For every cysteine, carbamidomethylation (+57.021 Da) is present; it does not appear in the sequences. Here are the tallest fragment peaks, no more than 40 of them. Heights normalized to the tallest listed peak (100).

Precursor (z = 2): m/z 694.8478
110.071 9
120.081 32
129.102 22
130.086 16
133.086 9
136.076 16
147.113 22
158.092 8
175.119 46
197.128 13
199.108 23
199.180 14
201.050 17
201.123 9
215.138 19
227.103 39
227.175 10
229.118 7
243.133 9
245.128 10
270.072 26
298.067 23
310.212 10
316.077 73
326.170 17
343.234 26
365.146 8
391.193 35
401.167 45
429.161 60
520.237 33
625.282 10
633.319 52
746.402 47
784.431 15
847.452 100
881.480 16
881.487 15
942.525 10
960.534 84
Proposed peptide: [Formyl]-DGDILTLLESER
ID confidence: 0.85
Competing matches: none close
PTMs: formylation on the N-terminus
Elemental formula: C58H97N15O24
Calculated mass: 1387.6831 Da
Peak assignments:
110.071 9 ?
120.081 32 ?
129.102 22 ?
130.086 16 ?
133.086 9 ?
136.076 16 ?
147.113 22 ?
158.092 8 y1-NH3
175.119 46 y1
197.128 13 int. LT-H2O
199.108 23 ?
199.180 14 int. IL-CO
201.050 17 b2
201.123 9 int. DI-CO
215.138 19 int. LT
227.103 39 ?
227.175 10 int. IL
229.118 7 int. DI
243.133 9 int. LE
245.128 10 ?
270.072 26 ?
298.067 23 b3-H2O
310.212 10 ?
316.077 73 b3
326.170 17 ?
343.234 26 ?
365.146 8 ?
391.193 35 y3
401.167 45 a4
429.161 60 b4
520.237 33 y4
625.282 10 b6-H2O
633.319 52 y5
746.402 47 y6
784.431 15 ?
847.452 100 y7
881.480 16 ?
881.487 15 ?
942.525 10 y8-H2O
960.534 84 y8

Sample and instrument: The study's record names Spodoptera frugiperda and Trichoplusia ni. Recorded for this sample: strain: Sf21; material: cells; extract: tryptic peptides, high pH reversed-phase prefractionated; method: MaxQuant Andromeda peak list, HCD FTMS. Digestion protease: trypsin. Fragment peaks have been charge-reduced to 1+ wherever their charge could be determined.